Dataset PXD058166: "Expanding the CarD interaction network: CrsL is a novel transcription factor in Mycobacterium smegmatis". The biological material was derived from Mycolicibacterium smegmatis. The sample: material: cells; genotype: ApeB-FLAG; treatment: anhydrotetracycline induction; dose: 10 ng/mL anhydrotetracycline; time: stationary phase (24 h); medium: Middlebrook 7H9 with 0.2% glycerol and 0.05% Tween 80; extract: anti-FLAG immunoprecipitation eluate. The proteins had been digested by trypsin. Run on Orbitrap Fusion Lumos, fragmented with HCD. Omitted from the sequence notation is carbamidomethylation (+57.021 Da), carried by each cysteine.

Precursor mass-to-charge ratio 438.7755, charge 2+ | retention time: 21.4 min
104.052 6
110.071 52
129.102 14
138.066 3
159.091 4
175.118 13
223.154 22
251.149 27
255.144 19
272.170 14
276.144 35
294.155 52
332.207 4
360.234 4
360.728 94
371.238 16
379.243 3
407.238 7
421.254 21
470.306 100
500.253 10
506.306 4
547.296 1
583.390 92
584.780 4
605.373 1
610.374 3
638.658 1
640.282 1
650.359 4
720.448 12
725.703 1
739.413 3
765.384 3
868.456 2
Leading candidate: GVHIVVPR
Est. probability: 0.50
Close rivals: GVHLVVPR [0.50]
Leucine and isoleucine cannot be told apart here.
Peak annotations for the leading candidate: imm. H at 110.071 | a2 at 129.102 | y1 at 175.118 | int(HI-CO) at 223.154 | int(HI) at 251.149 | y2-NH3 at 255.144 | y2 at 272.170 | b3-H2O at 276.144 | b3 at 294.155 | y6++ at 360.728 | y3 at 371.238 | a4 at 379.243 | b4 at 407.238 | y4 at 470.306 | b5 at 506.306 | y5 at 583.390 | b6 at 605.373 | y6 at 720.448
Probably mixed in: MWMEEHIGKR, charge 3, m/z 439.55; its peaks: y3 at 360.234 | y5 at 610.374 | y6 at 739.413 | y7 at 868.456